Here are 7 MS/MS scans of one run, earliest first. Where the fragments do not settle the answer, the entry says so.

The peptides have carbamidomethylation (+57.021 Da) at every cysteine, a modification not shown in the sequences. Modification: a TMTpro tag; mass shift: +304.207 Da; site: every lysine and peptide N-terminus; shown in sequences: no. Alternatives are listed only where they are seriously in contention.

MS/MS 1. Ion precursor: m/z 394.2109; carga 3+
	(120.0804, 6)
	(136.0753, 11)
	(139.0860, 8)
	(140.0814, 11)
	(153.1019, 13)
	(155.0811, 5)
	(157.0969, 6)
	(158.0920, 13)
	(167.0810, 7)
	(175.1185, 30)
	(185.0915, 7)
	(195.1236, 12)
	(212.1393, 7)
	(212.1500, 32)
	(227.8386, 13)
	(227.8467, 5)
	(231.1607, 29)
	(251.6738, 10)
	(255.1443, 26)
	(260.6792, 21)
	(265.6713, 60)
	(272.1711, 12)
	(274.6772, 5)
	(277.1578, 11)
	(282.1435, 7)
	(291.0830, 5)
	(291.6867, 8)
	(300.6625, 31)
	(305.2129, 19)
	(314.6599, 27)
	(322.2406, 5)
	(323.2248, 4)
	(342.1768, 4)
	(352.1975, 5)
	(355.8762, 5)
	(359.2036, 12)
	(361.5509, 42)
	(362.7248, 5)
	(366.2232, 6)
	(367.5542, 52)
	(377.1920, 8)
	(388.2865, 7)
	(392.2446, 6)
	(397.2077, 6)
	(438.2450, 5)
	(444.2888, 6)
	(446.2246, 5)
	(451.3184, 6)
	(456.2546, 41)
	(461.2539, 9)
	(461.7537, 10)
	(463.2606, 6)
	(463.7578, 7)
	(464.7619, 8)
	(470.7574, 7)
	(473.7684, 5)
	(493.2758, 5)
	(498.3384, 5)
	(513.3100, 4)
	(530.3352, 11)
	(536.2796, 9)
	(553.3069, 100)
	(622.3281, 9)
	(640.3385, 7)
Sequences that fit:
#1 RS[+79.9663]PPSPR [0.99]
Modifications: phosphorylation on S2 | Precursor error: +1.9 ppm
Annotated peaks: {"157.0969": "internal PS-CO", "158.0920": "y(1)-NH3", "167.0810": "internal PS-H2O", "175.1185": "y(1)", "185.0915": "internal PS", "231.1607": "b(1) 2+", "255.1443": "y(2)-NH3", "265.6713": "b(2)-H3PO4 2+", "272.1711": "y(2)", "277.1578": "y(5) 2+", "282.1435": "internal PPS", "305.2129": "tag ion", "314.6599": "b(2) 2+", "342.1768": "y(3)-NH3", "359.2036": "y(3)", "361.5509": "parent-H3PO4 3+", "362.7248": "b(4)-H3PO4 2+", "438.2450": "y(4)-H2O", "446.2246": "b(5)-H2O 2+", "456.2546": "y(4)", "530.3352": "b(2)-H3PO4", "536.2796": "y(5)-NH3", "553.3069": "y(5)", "622.3281": "y(6)-H3PO4"}

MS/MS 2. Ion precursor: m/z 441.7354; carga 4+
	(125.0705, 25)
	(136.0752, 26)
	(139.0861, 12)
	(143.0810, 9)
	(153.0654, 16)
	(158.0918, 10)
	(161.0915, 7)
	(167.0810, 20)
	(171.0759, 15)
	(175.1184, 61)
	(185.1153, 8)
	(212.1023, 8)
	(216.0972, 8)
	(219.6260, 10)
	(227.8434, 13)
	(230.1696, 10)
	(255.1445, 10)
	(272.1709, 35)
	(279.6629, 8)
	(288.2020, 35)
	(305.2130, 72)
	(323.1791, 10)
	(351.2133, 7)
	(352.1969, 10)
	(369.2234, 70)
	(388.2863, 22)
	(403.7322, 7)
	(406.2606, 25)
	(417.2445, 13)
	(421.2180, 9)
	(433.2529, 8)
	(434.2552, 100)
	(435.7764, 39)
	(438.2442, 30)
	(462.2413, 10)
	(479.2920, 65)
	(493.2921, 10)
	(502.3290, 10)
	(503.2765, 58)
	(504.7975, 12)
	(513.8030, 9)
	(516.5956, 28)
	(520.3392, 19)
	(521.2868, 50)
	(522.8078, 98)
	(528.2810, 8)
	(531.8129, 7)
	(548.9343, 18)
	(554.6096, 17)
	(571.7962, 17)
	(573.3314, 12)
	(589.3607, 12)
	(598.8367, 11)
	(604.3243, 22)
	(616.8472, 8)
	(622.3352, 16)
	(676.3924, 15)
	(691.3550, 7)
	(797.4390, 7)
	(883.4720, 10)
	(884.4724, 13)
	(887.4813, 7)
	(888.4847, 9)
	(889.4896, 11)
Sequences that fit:
#1 ESTSSKS[+79.9663]PPR [0.99]
Modifications: phosphorylation on S7 | Precursor error: +0.7 ppm
Annotated peaks: {"158.0918": "y(1)-NH3", "175.1184": "y(1)", "185.1153": "y(3) 2+", "219.6260": "y(4)-H3PO4 2+", "255.1445": "y(2)-NH3", "272.1709": "y(2)", "305.2130": "tag ion", "351.2133": "y(3)-H2O", "352.1969": "y(3)-NH3", "369.2234": "y(3)", "406.2606": "a(1)", "434.2552": "b(1)", "435.7764": "y(5)-H3PO4 2+", "438.2442": "y(4)-H3PO4", "479.2920": "y(6)-H3PO4 2+", "493.2921": "a(2)", "502.3290": "internal SK-H2O", "503.2765": "b(2)-H2O", "520.3392": "internal SK", "521.2868": "b(2)", "522.8078": "y(7)-H3PO4 2+", "528.2810": "y(6) 2+", "571.7962": "y(7) 2+", "573.3314": "y(8)-H3PO4 2+", "604.3243": "b(3)-H2O", "616.8472": "y(9)-H3PO4 2+", "622.3352": "b(3)", "691.3550": "b(4)-H2O"}

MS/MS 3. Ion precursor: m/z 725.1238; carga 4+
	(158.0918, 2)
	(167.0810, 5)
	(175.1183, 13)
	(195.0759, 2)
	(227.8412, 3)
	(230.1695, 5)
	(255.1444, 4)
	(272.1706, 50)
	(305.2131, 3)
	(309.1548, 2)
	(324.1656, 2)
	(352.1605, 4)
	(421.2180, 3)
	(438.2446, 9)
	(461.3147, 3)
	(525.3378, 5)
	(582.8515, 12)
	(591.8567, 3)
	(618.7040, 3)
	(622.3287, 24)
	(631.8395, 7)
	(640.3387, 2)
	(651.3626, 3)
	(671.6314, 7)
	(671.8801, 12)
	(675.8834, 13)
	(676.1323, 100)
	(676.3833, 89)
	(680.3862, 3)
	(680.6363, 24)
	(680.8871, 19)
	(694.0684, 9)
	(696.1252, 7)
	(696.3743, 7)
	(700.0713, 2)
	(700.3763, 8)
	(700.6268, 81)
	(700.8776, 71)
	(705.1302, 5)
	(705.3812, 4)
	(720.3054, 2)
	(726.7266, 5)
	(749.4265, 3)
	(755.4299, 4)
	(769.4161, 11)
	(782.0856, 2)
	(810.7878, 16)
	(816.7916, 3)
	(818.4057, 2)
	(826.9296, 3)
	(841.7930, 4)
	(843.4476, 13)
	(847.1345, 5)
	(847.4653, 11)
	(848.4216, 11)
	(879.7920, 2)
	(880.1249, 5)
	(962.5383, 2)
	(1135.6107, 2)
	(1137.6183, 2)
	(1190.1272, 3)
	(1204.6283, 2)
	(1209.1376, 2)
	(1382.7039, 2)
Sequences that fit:
#1 RS[+79.9663]KSDGEAKPEPSPS[+79.9663]PR [0.55]
#2 RSKS[+79.9663]DGEAKPEPSPS[+79.9663]PR [0.40]
Annotated peaks for the leading candidate: {"158.0918": "y(1)-NH3", "175.1183": "y(1)", "255.1444": "y(2)-NH3", "272.1706": "y(2)", "305.2131": "tag ion", "438.2446": "y(4)-H3PO4", "461.3147": "b(1)", "525.3378": "b(4)-H3PO4 2+", "582.8515": "b(5)-H3PO4 2+", "622.3287": "y(6)-H3PO4", "631.8395": "b(5) 2+", "651.3626": "b(9) 3+", "675.8834": "b(7)-H3PO4 2+", "676.3833": "y(10)-H3PO4 2+", "700.6268": "parent-H3PO4 4+", "700.8776": "parent-H3PO4 4+ isotope", "720.3054": "y(6)", "726.7266": "b(11) 3+", "769.4161": "y(12)-H3PO4 2+", "818.4057": "y(12) 2+", "826.9296": "y(13)-H3PO4 2+", "848.4216": "y(8)-H3PO4"}

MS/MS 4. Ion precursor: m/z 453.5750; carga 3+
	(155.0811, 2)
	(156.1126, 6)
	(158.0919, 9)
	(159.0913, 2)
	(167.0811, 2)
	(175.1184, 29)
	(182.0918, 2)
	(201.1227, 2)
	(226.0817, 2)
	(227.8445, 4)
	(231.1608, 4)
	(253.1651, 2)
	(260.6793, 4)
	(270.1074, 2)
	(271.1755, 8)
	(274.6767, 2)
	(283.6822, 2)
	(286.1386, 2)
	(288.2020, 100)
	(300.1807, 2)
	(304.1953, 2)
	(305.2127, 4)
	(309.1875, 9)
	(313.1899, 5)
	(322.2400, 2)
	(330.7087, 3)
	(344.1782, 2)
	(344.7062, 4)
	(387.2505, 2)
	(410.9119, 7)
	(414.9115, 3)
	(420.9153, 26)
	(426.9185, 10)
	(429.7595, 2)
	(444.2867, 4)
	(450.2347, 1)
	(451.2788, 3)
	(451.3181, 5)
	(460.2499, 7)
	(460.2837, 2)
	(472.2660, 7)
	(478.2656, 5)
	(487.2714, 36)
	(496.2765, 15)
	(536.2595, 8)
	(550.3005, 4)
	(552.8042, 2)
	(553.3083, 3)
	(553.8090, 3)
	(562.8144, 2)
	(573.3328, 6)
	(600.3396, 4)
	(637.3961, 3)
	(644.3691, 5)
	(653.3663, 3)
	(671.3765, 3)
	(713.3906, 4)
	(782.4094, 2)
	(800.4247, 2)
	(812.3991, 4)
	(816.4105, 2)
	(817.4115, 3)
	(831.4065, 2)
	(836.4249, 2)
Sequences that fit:
#1 RSS[+79.9663]ALGDLR [0.90]
#2 RS[+79.9663]SALGDLR [0.05]
Modifications: phosphorylation on S3 | Precursor error: -0.6 ppm
Annotated peaks for the leading candidate: {"158.0919": "y(1)-NH3", "175.1184": "y(1)", "231.1608": "b(1) 2+", "271.1755": "y(2)-NH3", "274.6767": "b(2) 2+", "286.1386": "internal LGD", "288.2020": "y(2)", "305.2127": "tag ion", "309.1875": "b(3)-H3PO4 2+", "344.7062": "b(4)-H3PO4 2+", "420.9153": "parent-H3PO4 3+", "429.7595": "b(6)-H3PO4 2+", "450.2347": "b(5) 2+", "460.2499": "y(4)", "487.2714": "b(7)-H3PO4 2+", "536.2595": "b(7) 2+", "573.3328": "y(5)", "644.3691": "y(6)", "713.3906": "y(7)-H3PO4", "800.4247": "y(8)-H3PO4"}

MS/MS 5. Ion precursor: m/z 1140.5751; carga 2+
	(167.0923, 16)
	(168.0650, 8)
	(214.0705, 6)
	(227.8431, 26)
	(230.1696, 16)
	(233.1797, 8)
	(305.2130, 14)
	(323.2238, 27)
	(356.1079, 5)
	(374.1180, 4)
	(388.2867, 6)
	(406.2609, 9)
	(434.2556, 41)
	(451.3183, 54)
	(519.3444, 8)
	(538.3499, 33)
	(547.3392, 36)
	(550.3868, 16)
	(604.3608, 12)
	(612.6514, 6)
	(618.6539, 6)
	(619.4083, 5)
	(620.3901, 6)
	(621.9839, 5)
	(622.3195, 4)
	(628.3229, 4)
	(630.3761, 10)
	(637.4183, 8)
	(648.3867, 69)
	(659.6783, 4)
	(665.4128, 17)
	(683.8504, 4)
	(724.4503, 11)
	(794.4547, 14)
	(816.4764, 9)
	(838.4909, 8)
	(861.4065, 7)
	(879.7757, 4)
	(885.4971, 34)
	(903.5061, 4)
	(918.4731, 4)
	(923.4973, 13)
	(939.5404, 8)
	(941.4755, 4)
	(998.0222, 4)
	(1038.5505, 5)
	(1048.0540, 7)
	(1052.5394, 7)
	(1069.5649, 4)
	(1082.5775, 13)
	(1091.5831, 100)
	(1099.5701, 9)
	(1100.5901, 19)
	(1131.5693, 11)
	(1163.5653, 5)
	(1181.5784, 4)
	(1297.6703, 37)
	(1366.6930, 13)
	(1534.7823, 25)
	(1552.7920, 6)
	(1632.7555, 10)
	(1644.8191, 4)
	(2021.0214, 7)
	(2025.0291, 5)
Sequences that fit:
#1 ELTPAS[+79.9663]PTCTNSVSK [0.99]
Modifications: phosphorylation on S6 | Precursor error: -0.4 ppm
Annotated peaks: {"305.2130": "tag ion", "406.2609": "a(1)", "434.2556": "b(1)", "451.3183": "y(1)", "519.3444": "a(2)", "538.3499": "y(2)", "547.3392": "b(2)", "619.4083": "y(3)-H2O", "620.3901": "a(3)", "630.3761": "b(3)-H2O", "637.4183": "y(3)", "648.3867": "b(3)", "683.8504": "y(10)-H3PO4 2+", "724.4503": "y(4)", "816.4764": "b(5)", "838.4909": "y(5)", "885.4971": "b(6)-H3PO4", "939.5404": "y(6)", "1091.5831": "parent-H3PO4 2+", "1099.5701": "y(7)", "1131.5693": "parent-H2O 2+", "1163.5653": "b(8)-H2O", "1181.5784": "b(8)", "1297.6703": "y(9)", "1366.6930": "y(10)-H3PO4", "1534.7823": "y(12)-H3PO4", "1632.7555": "y(12)", "1644.8191": "b(13)-H3PO4"}

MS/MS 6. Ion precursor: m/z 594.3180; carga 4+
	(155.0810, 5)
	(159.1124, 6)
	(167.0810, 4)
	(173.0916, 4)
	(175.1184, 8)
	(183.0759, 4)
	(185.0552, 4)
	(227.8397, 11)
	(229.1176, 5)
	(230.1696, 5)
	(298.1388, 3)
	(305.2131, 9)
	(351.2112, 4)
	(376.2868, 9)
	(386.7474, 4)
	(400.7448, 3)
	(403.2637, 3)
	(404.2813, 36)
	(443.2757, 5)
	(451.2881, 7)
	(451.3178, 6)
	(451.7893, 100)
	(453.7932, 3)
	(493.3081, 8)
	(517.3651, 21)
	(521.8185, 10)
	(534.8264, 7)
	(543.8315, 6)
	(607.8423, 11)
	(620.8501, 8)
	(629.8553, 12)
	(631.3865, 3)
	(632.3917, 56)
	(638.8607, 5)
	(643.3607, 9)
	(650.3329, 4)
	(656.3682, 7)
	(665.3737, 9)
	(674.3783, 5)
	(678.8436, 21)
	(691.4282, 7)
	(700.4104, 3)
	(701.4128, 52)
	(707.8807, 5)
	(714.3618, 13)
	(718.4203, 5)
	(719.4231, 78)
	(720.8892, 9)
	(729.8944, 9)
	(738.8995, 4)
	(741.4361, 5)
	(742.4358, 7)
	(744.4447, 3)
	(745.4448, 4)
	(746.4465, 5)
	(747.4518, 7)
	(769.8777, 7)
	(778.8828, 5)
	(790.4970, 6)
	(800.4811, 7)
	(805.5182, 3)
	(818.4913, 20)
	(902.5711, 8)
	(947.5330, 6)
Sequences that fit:
#1 VLDSVEAGDTT[+79.9663]PPTKR [0.95]
Modifications: phosphorylation on T11 | Precursor error: -0.4 ppm
Annotated peaks: {"175.1184": "y(1)", "229.1176": "internal LD", "305.2131": "tag ion", "376.2868": "a(1)", "403.2637": "y(4) 2+", "404.2813": "b(1)", "443.2757": "y(5)-NH3 2+", "451.7893": "y(5) 2+", "493.3081": "y(6)-H3PO4 2+", "517.3651": "b(2)", "543.8315": "y(7)-H3PO4 2+", "629.8553": "y(9)-H3PO4 2+", "632.3917": "b(3)", "650.3329": "y(8) 2+", "665.3737": "y(10)-H3PO4 2+", "678.8436": "y(9) 2+", "691.4282": "a(4)", "701.4128": "b(4)-H2O", "714.3618": "y(10) 2+", "719.4231": "b(4)", "729.8944": "y(11)-H3PO4 2+", "769.8777": "y(11)-H2O 2+", "778.8828": "y(11) 2+", "790.4970": "a(5)", "800.4811": "b(5)-H2O", "805.5182": "y(4)", "818.4913": "b(5)", "902.5711": "y(5)", "947.5330": "b(6)"}

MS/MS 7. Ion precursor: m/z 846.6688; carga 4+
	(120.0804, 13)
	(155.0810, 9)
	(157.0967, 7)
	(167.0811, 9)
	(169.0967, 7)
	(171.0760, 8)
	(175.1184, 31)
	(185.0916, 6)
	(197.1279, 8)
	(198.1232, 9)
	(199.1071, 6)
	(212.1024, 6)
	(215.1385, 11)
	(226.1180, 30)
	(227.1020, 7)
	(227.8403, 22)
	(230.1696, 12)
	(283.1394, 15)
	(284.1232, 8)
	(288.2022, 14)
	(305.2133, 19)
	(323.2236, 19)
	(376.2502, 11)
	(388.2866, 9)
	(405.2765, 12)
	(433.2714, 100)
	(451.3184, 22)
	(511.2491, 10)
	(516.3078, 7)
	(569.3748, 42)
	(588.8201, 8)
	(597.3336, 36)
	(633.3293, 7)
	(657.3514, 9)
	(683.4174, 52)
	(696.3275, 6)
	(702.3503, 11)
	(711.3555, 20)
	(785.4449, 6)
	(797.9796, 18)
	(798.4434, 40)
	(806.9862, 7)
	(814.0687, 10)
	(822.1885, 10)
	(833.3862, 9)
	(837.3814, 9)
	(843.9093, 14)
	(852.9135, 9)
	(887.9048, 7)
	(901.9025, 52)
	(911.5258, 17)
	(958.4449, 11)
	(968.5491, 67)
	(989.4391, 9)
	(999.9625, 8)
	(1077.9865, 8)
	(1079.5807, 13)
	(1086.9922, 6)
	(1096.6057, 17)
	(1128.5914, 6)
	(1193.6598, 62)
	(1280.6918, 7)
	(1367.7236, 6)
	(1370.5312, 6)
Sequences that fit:
#1 QPPGTQQSHSS[+79.9663]PGEITSSPQGLDNPALLR [0.75]
#2 QPPGTQQSHS[+79.9663]SPGEITSSPQGLDNPALLR [0.20]
Annotated peaks for the leading candidate: {"155.0810": "internal PG", "157.0967": "internal SP-CO", "167.0811": "internal SP-H2O", "169.0967": "internal PA", "175.1184": "y(1)", "185.0916": "internal SP", "197.1279": "internal IT-H2O", "198.1232": "internal PQ-CO", "212.1024": "internal NP", "215.1385": "internal IT", "226.1180": "internal PQ", "283.1394": "internal PQG", "284.1232": "internal PGE", "288.2022": "y(2)", "305.2133": "tag ion", "405.2765": "a(1)", "433.2714": "b(1)", "511.2491": "internal PQGLD", "569.3748": "y(5)", "588.8201": "y(11)-NH3 2+", "597.3336": "y(11) 2+", "633.3293": "b(9) 2+", "683.4174": "y(6)", "711.3555": "b(11)-H3PO4 2+", "785.4449": "b(5)", "798.4434": "y(7)", "837.3814": "b(13) 2+", "852.9135": "b(14)-H3PO4 2+", "901.9025": "b(14) 2+", "911.5258": "y(8)", "958.4449": "b(15) 2+", "968.5491": "y(9)", "999.9625": "b(16)-H2O 2+", "1079.5807": "y(10)-NH3", "1086.9922": "b(18)-H2O 2+", "1096.6057": "y(10)", "1128.5914": "b(8)", "1193.6598": "y(11)", "1280.6918": "y(12)", "1367.7236": "y(13)"}

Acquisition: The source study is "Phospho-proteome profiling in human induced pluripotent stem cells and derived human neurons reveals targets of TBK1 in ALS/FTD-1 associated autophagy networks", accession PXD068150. Sample organism: Homo sapiens. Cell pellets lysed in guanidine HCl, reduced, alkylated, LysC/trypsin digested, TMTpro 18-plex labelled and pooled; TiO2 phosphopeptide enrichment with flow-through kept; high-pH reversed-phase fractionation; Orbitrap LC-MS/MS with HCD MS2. Sample conditions: method: TMTpro 18-plex, Orbitrap HCD MS2. For digestion, trypsin was used. Fragmentation technique: HCD.